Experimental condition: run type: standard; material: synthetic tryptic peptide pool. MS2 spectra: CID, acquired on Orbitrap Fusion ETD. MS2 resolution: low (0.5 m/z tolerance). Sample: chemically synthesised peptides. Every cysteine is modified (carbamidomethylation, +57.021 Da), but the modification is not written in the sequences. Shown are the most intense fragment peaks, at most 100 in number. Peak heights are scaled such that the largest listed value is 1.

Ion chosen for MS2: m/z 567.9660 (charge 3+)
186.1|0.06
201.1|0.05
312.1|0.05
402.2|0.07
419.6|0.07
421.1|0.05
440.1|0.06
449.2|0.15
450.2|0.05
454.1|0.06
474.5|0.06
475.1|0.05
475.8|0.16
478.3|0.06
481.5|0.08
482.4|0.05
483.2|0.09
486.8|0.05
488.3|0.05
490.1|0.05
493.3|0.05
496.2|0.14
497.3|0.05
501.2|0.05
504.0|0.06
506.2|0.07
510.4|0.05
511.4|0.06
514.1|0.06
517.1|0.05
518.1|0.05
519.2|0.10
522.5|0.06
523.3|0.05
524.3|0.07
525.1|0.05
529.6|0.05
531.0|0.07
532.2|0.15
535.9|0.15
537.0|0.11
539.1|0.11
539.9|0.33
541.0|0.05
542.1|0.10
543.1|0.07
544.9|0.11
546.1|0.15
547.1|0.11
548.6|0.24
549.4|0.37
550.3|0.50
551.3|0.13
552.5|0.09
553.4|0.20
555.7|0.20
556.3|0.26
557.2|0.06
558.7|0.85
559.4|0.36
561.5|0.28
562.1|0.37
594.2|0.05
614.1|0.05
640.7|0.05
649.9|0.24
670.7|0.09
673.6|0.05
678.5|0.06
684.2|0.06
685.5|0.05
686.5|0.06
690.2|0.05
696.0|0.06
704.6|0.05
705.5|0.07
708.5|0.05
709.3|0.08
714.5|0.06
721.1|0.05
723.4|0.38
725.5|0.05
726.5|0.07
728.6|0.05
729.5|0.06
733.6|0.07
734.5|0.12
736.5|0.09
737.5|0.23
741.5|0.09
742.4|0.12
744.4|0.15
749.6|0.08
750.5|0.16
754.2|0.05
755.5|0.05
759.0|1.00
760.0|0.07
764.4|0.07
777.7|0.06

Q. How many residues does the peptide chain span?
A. A total of 15 residues.

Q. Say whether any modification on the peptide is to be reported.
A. No.

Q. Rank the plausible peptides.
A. GKAFSQSSSLFLHHR
Chance of being right: 99%

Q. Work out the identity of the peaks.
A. 449.2 y3+ +HHR; 709.3 y5+ +FL; 542.1 y9++; 649.9 y11++ +SQ; 723.4 y12++ +F; 759.0 y13++ +A; 549.4 y14+++ +K; 186.1 b2+ +GK; 450.2 y3+ 13C

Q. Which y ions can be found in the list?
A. y3, y5, y9, y11, y12, y13 and y14.

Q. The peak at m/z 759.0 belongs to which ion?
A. m/z: 759.0 | Ion: y13++ | Description: the last 13 residues (AFSQSSSLFLHHR), charge 2+

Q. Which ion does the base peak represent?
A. m/z: 759.0 | Ion: y13++ | Description: the last 13 residues (AFSQSSSLFLHHR), charge 2+